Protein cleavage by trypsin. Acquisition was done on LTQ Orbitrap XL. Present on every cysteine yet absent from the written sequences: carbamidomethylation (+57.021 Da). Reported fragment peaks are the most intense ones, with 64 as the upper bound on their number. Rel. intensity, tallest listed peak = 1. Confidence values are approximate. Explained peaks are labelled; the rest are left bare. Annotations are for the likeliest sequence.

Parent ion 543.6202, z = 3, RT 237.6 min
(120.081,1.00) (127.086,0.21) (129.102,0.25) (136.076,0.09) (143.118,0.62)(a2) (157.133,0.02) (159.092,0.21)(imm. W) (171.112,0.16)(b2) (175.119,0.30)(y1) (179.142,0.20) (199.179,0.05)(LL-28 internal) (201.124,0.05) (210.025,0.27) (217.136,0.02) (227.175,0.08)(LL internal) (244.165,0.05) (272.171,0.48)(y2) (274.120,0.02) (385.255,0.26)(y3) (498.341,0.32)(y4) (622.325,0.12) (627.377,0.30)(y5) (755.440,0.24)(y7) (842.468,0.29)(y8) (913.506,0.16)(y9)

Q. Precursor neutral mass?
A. It comes to 1627.839 Da, via (m/z − 1.00728) × 3.

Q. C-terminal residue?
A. Arginine (R)

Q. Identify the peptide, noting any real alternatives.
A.
1. GLDWMLASGAELLPR: 0.99